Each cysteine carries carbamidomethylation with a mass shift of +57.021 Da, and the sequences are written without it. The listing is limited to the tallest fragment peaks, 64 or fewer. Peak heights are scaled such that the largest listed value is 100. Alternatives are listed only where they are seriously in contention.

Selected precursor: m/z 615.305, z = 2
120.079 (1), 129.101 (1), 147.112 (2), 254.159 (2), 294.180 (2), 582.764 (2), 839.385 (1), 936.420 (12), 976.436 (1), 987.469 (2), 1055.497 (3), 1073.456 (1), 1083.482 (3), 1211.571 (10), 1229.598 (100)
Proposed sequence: RPHESNTNFK, 90%
Chemical formula: C52H80N18O17; Monoisotopic mass: 1228.5949 Da; Intensity explained: 89%; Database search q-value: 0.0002; Neutral mass: 1228.595 Da
Marked peaks: 1229.598 is prec, 936.420 is b8, 1083.482 is b9, 1055.497 is y9-H2O, 294.180 is y2, 254.159 is b2, 147.112 is y1, 839.385 is y7, 976.436 is y8, 120.079 is imm. F, 129.101 is y1-H2O

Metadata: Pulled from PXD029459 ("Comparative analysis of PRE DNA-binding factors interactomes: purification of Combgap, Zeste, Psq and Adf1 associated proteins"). Organism of origin: Drosophila melanogaster. Affinity purification coupled to mass spectrometry was used to identify proteins associated with four Polycomb Response Element DNA-binding factors (Combgap, Psq, Zeste and Adf1) in Drosophila. Nuclear extracts from S2 cells were immunoprecipitated with polyclonal antibodies against each factor or with non-immune rabbit IgG as a control, each in triplicate. Experimental condition: strain: S2 cells; material: nuclear extract; extract: immunoprecipitation eluate. Digested with trypsin. Mass spectrometer used: Orbitrap Fusion Lumos.